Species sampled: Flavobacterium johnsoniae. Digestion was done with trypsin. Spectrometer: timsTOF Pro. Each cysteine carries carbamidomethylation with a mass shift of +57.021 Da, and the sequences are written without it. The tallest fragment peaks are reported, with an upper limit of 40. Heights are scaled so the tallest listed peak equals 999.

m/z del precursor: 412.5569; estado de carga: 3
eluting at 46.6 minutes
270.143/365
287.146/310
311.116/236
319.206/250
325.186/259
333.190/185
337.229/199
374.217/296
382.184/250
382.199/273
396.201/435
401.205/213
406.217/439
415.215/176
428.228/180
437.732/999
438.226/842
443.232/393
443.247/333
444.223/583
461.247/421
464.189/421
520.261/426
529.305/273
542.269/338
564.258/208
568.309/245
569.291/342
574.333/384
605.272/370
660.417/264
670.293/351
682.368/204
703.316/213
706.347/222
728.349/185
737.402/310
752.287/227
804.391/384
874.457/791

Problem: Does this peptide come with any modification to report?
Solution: No modifications to list.

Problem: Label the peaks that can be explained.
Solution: 333.190 (y2); 461.247 (y3); 574.333 (y4); 737.402 (y5); 874.457 (y6); 437.732 (y6²⁺); 444.223 (y3-NH3); 443.232 (b7-H2O²⁺); 428.228 (int. IQW); 464.189 (int. YHY); 542.269 (int. HYIQ)

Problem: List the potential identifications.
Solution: VVYHYIQWK [99%]

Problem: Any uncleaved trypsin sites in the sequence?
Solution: None were missed.

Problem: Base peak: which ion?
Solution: The identity of the m/z 437.732 peak is y6²⁺: the last 6 residues (HYIQWK), charge 2+.

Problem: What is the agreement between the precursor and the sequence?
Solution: Compared with the calculated m/z (412.5572), the error amounts to -0.8 ppm.

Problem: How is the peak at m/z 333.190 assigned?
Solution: At m/z 333.190 the ion is y2, which denotes the last 2 residues (WK), charge 1+.